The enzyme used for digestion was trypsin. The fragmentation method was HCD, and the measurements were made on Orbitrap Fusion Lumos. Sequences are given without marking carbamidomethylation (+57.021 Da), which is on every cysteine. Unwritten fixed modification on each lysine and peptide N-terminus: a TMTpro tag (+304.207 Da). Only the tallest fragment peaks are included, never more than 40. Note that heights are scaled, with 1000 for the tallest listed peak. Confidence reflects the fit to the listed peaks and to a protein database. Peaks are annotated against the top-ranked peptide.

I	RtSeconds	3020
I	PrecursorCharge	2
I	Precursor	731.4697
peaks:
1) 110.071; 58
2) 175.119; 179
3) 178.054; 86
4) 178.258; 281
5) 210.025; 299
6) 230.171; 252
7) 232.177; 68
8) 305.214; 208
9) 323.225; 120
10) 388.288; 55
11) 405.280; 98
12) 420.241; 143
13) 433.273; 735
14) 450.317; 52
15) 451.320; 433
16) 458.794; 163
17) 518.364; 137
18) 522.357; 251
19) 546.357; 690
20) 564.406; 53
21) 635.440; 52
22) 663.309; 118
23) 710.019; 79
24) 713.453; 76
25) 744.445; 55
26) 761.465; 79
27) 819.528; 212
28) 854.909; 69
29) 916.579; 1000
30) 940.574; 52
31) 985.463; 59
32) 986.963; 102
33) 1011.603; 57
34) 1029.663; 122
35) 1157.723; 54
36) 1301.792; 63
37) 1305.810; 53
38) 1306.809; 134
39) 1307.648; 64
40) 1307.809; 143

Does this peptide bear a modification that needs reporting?
Modifications to report: none.

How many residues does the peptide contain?
Its length is 8 residues.

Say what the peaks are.
916.579 y6 | 433.273 b1 | 546.357 b2 | 451.320 y1 | 522.357 y2 | 819.528 y5 | 305.214 tag ion | 458.794 y6 2+ | 518.364 a2 | 1029.663 y7 | 405.280 a1 | 940.574 b6 | 635.440 y3

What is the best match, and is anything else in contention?
QLPPSIAK (0.99)

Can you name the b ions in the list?
b1, b2 and b6.